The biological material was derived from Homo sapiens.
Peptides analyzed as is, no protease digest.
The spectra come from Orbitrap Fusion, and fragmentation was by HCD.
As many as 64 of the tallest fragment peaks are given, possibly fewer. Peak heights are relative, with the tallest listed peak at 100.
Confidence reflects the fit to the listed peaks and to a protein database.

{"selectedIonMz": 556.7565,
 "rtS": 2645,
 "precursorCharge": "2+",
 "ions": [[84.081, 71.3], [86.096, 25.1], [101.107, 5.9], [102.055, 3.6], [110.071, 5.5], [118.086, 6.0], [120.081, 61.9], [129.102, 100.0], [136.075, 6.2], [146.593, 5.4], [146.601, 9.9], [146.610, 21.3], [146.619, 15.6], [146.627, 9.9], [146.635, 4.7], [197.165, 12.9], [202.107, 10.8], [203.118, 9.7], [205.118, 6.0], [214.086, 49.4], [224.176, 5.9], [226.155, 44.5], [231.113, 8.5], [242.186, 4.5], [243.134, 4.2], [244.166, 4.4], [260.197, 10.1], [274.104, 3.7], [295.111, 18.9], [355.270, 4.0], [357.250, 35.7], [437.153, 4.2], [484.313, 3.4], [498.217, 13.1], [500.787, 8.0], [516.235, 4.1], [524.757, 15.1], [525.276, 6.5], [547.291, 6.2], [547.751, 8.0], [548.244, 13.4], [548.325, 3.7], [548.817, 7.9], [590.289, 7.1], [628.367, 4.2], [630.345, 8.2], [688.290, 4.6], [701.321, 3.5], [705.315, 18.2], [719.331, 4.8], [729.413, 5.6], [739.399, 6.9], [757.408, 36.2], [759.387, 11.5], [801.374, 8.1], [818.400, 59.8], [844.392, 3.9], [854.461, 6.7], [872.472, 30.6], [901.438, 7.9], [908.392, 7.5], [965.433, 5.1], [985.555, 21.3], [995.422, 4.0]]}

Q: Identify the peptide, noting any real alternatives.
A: FM(ox)IDRDNSV
How sure: very strong, 99%
Alternative assignments: none

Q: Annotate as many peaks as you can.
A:
118.086,y1 +V
205.118,y2 +S
590.289,y5 +RDN
705.315,y6 +D
818.400,y7 +I
965.433,y8 +M(ox)
295.111,b2 +FM(ox)
908.392,b7
995.422,b8 +S
498.217,b8++
688.290,y6-NH3
801.374,y7-NH3
901.438,y8-CH4SO
231.113,b2-CH4SO
844.392,b7-CH4SO
524.757,p-CH4SO++
547.751,p-H2O++
548.244,p-NH3++
86.096,immonium L/I
120.081,immonium F
Probably co-isolated: KLLESGEPKL/2 at m/z 557.33, with b2 242.186, y2 260.197, b3 355.270, y3 357.250, b4 484.313, b6 628.367, y6 630.345, b7 757.408, y7 759.387, b8 854.461, y8 872.472, y9 985.555